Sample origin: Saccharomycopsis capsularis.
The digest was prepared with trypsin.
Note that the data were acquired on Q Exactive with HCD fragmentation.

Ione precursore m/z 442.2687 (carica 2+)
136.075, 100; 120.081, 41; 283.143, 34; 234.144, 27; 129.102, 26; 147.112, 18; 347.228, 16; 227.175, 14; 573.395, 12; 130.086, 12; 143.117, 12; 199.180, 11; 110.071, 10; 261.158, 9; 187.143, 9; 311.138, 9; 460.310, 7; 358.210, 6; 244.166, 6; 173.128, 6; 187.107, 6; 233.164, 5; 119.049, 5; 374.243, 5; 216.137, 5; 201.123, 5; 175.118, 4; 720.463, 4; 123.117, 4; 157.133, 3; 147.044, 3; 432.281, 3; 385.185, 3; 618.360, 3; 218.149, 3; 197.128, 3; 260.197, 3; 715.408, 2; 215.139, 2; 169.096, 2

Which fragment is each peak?
m/z 147.112: y1
m/z 234.144: y2
m/z 347.228: y3
m/z 460.310: y4
m/z 573.395: y5
m/z 720.463: y6
m/z 311.138: b2
m/z 129.102: y1-H2O
m/z 130.086: y1-NH3
m/z 283.143: a2
m/z 173.128: IS-CO internal
m/z 199.180: LI-CO internal
m/z 201.123: IS internal
m/z 227.175: LI internal
m/z 233.164: FL-CO internal
m/z 261.158: FL internal
m/z 374.243: FLI internal
m/z 120.081: imm. F
m/z 136.075: imm. Y

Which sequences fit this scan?
YFLIISK 99%

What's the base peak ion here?
It is imm. Y at m/z 136.075: the immonium ion of tyrosine.

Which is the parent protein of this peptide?
Protein BCP1 (DASC09_020990, A0AAV5QJI4, Saccharomycopsis crataegensis), residues 199 to 205.

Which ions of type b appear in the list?
b2.